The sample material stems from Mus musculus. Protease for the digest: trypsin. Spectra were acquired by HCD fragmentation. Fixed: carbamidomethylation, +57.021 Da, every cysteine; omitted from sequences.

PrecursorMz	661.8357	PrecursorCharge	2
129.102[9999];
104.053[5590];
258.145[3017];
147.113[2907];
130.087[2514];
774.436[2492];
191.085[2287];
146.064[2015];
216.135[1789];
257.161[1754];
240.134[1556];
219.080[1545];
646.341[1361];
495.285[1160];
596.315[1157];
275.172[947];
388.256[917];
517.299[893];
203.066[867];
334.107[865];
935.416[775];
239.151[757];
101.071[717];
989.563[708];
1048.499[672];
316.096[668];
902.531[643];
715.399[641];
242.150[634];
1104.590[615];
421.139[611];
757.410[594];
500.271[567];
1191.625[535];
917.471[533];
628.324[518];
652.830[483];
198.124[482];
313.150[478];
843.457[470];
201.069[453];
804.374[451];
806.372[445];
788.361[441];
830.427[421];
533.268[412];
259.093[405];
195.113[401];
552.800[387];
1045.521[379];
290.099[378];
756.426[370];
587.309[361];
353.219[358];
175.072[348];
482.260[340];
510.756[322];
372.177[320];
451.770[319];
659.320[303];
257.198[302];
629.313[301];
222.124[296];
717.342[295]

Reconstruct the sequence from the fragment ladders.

The precursor sits at m/z 661.8357 with charge 2+, so the neutral mass is 1321.657 Da.

Series: y; read from: C-terminus; start: water plus a proton (19.018):
y1 147.113: +128.095 = K
y2 275.172: +128.059 = Q
y3 388.256: +113.084 = L/I
y4 517.299: +129.043 = E
y5 646.341: +129.042 = E
y6 774.436: +128.095 = K
y7 902.531: +128.095 = K
y8 989.563: +87.032 = S
y9 1104.590: +115.027 = D
y10 1191.625: +87.035 = S
Mass difference, last y ion to MH+: 131.04 = M

b fragments, read from the N-terminus, starting with one proton (1.007):
b2 219.080: +218.073 = possibly A + M(+15.99), or M + S
b3 334.107: +115.027 = D
b4 421.139: +87.032 = S
b? 806.372: +385.233 = a gap, not read here
b? 935.416: +129.044 = E
b? 1048.499: +113.083 = L/I
Taking water and the last b ion from MH+ leaves 256.15 = possibly K + Q

Sequence matched: MSDSKKEELQK (theoretical mass 1321.655 Da). Caveat: nothing in these steps tells L from I.

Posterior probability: 99%
Annotated peaks: 147.113 -> y1 +K; 275.172 -> y2 +Q; 388.256 -> y3 +L; 517.299 -> y4 +E; 646.341 -> y5 +E; 774.436 -> y6 +K; 902.531 -> y7 +K; 451.770 -> y7(2+); 989.563 -> y8 +S; 495.285 -> y8(2+); 1104.590 -> y9 +D; 552.800 -> y9(2+); 1191.625 -> y10 +S; 596.315 -> y10(2+); 219.080 -> b2 +MS; 334.107 -> b3 +D; 421.139 -> b4 +S; 806.372 -> b7 +KKE; 935.416 -> b8 +E; 1048.499 -> b9 +L; 129.102 -> y1-18; 130.087 -> y1-17; 257.161 -> y2-18; 258.145 -> y2-17; 500.271 -> y4-17; 629.313 -> y5-17; 756.426 -> y6-18; 757.410 -> y6-17; 587.309 -> y10-18(2+); 201.069 -> b2-18; 316.096 -> b3-18; 659.320 -> b6-18; 788.361 -> b7-18; 191.085 -> a2; 652.830 -> parent-18(2+); 175.072 -> SD-28 internal; 198.124 -> SK-18 internal; 203.066 -> SD internal; 216.135 -> SK internal; 242.150 -> LQ internal; 257.198 -> KK internal; 259.093 -> EE internal; 290.099 -> SDS internal; 372.177 -> EEL internal; 101.071 -> Imm-Q; 104.053 -> Imm-M